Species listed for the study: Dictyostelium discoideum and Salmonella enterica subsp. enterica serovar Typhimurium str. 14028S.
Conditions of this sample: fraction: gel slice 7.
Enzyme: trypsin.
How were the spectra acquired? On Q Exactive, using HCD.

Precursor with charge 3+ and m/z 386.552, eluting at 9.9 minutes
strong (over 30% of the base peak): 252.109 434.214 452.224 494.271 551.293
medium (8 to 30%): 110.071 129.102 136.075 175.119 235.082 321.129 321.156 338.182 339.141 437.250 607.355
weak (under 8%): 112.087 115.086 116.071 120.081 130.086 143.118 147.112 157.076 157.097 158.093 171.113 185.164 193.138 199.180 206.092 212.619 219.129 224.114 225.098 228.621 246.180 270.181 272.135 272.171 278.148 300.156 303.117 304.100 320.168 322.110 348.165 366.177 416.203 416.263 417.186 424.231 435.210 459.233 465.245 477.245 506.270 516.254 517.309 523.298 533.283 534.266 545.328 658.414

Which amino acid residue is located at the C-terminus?
Arginine (R).

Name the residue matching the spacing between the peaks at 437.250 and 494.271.
That is a gap of 57.021, so it matches glycine (G) (residue mass 57.021).

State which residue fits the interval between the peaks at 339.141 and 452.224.
A gap of 113.083 fits leucine or isoleucine (L/I), residue mass 113.084.

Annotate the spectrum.
110.07 -> imm. H; 112.09 -> imm. R-17; 129.10 -> int(GV-28); 136.08 -> imm. Y; 143.12 -> int(IG-28); 157.10 -> int(GV); 158.09 -> y1-17; 171.11 -> int(IG); 175.12 -> y1; 219.13 -> y3^2+; 224.11 -> a2; 225.10 -> int(HS); 235.08 -> b2-17; 252.11 -> b2; 270.18 -> int(VIG); 321.13 -> b3-18; 321.16 -> y2-17; 338.18 -> y2; 339.14 -> b3; 424.23 -> a4; 434.21 -> b4-18; 437.25 -> y3; 452.22 -> b4; 477.25 -> y4-17; 494.27 -> y4; 523.30 -> a5; 533.28 -> b5-18; 534.27 -> b5-17; 551.29 -> b5; 607.36 -> y5

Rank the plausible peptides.
NHSLVIGVYR
Estimated probability: 0.99
Competing matches: -